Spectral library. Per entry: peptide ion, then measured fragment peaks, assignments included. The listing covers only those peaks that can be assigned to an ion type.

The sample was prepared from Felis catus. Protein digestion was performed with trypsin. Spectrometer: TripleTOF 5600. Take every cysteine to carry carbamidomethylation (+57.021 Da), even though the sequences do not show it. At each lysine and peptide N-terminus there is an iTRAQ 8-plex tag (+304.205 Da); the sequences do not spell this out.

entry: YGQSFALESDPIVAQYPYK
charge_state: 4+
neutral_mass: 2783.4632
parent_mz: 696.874
x: [136.07, 300.12, 305.21, 413.20, 451.32, 468.27, 525.29, 614.38, 625.35, 653.35, 711.44, 722.38, 740.40, 859.45, 869.44, 887.44, 930.50, 958.49, 1071.59, 1402.67]
i: [86, 22, 29, 15, 100, 79, 48, 49, 14, 65, 98, 28, 68, 23, 18, 44, 17, 84, 14, 23]
annotation: ["Imm-Y", "SDP internal", "tag ion", "SDPI internal", "y1", "b1", "b2", "y2", "a3", "b3", "y3", "b4-H2O", "b4", "a5", "b5-H2O", "b5", "a6", "b6", "b7", "b10"]
Conf.: near certain, 99%

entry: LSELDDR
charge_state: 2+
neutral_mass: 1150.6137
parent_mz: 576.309
x: [158.09, 175.12, 273.12, 290.15, 390.30, 418.30, 518.26, 634.37, 734.33, 862.48, 977.50, 1151.62]
i: [8, 52, 8, 67, 5, 12, 7, 8, 14, 31, 6, 100]
annotation: ["y1-NH3", "y1", "y2-NH3", "y2", "a1", "b1", "y4", "b3", "y6", "b5", "b6", "precursor"]
Conf.: very likely, 85%

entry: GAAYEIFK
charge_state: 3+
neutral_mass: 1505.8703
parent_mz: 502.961
x: [136.08, 305.21, 362.23, 405.28, 433.27, 451.31, 476.30, 598.38, 639.37, 667.38, 711.46, 768.41, 796.43]
i: [100, 18, 44, 37, 90, 84, 18, 46, 15, 29, 7, 8, 23]
annotation: ["Imm-Y", "tag ion", "b1", "a2", "b2", "y1", "a3", "y2", "a4", "b4", "y3", "a5", "b5"]
Conf.: near certain, 98%